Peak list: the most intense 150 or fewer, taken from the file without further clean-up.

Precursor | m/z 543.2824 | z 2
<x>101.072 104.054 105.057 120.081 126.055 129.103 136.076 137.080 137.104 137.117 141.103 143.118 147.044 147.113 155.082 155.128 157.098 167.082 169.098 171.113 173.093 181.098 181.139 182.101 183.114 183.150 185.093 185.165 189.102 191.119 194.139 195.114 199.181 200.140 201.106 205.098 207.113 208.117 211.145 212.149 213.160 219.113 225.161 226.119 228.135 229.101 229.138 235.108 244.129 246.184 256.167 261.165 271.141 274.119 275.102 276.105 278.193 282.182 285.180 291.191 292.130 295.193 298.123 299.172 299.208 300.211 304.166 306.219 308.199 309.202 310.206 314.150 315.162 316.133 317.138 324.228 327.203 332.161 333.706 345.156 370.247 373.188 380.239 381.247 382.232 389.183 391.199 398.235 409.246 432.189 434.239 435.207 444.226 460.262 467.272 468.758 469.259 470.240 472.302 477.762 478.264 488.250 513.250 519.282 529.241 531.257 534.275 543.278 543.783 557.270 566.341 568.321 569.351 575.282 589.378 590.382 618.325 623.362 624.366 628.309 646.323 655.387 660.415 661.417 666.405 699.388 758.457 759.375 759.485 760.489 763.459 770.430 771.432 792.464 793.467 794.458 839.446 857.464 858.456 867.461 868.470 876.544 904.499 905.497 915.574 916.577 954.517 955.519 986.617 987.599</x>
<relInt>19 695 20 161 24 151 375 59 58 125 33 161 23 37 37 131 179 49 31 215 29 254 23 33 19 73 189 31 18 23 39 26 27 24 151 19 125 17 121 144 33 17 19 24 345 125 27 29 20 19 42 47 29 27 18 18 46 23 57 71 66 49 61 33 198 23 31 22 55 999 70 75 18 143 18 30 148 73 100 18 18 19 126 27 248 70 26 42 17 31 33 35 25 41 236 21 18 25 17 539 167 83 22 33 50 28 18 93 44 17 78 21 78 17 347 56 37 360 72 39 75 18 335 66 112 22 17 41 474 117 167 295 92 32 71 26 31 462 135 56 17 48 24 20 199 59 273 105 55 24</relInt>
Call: MPSFGVSAPGK(+8.01)
Confidence: 99%
Modifications: a heavy SILAC label on K11
Elemental formula: C42[13C]6H76N10[15N]2O14S
Theoretical neutral mass: 1084.5467 Da
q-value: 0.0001
From protein: Protein AHNAK2 (AHNAK2, Q8IVF2)
Taxon: Homo sapiens
Measured neutral mass: 1084.550 Da
Assigned peaks:
- y3, 309.202
- immonium M, 104.054
- y10(2+), 477.762
- y9, 857.464
- y7, 623.362
- y8, 770.430
- y10, 954.517
- y5, 467.272
- internal-PS, 185.093
- internal-GV, 157.098
- y10(2+) M+1, 478.264
- immonium F, 120.081
- a2, 201.106
- internal-GV-CO, 129.103
- y2, 212.149
- b3, 316.133
- y1, 155.128
- y4, 380.239
- internal-SF-CO, 207.113
- b2, 229.101
- y1-H2O, 137.117
- y10 M+1, 955.519
- precursor(2+), 543.278
- y8 M+1, 771.432
- internal-PSFGV, 488.250
- y6, 566.341
- internal-PSF-H2O, 314.150
- internal-PSF, 332.161
- y7 M+1, 624.366
- y3-H2O, 291.191
- internal-PSFG, 389.183
- y3 M+1, 310.206
- internal-SFG, 292.130
- b3-H2O, 298.123
- internal-PS-H2O, 167.082
- precursor(2+) M+1, 543.783
- y2-H2O, 194.139
- internal-PG, 155.082
- internal-AP-CO, 141.103
- y9-H2O, 839.446
- internal-AP, 169.098
- internal-FGV, 304.166
- internal-SF, 235.108
- internal-SFG-H2O, 274.119
- internal-SFGV, 391.199
- internal-APG, 226.119
- y10-H2O(2+), 468.758
- internal-GVS, 244.129
- immonium M M+1, 105.057
- internal-FG, 205.098
- y10-H2O(2+) M+1, 469.259
- b3 M+1, 317.138
- precursor-H2O(2+), 534.275
- internal-SF-CO M+1, 208.117
- internal-PSFGVS, 575.282

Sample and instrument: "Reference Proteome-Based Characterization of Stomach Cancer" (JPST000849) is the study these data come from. The sample derives from Homo sapiens. Conditions of this sample: strain: MKN-74; material: cells; health: stomach cancer; fraction: fraction 7. Digestion: trypsin. Mass spectrometer: Q Exactive. Fragmentation method: HCD.